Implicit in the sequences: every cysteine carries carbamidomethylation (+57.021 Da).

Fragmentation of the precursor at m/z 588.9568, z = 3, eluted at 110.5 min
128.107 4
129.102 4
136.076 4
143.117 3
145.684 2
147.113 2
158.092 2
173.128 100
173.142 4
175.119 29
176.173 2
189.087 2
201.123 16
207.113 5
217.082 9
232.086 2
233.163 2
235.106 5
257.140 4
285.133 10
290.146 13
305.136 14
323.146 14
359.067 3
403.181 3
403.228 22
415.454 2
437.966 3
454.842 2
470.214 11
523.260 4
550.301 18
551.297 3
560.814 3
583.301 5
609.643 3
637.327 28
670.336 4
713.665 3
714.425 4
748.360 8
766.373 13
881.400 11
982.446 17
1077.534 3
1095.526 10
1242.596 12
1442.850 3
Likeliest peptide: SLGQHFLTDESFLDR - firm, 99%
Chemical formula: C78H117N21O26
Monoisotopic mass: 1763.8479 Da
Mass error: +0.4 ppm
Matched intensity: 82%
Precursor neutral mass: 1763.849 Da
Stretches of unproven order: S1-L2, G3-H5
Assignments:
y1: 175.12
y2: 290.15
y3: 403.23
y4: 550.30
y5: 637.33
y6: 766.37
y7: 881.40
y8: 982.45
y9: 1095.53
y10: 1242.60
b2: 201.12
b5: 523.26
b6: 670.34
y1-17: 158.09
y6-18: 748.36
y9-18: 1077.53
a2: 173.13
int TD-28: 189.09
int SF-28: 207.11
int TD: 217.08
int SF: 235.11
int HF-28: 257.14
int HF: 285.13
int GQH: 323.15
int GQHF: 470.21

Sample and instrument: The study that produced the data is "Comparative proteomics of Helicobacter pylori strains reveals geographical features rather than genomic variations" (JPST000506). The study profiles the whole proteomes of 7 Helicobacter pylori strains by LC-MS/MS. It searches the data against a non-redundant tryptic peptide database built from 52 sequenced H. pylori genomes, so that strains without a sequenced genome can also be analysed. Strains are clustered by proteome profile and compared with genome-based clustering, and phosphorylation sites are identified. Sample conditions: organism: Helicobacter pylori. Digestion of the proteins employed trypsin.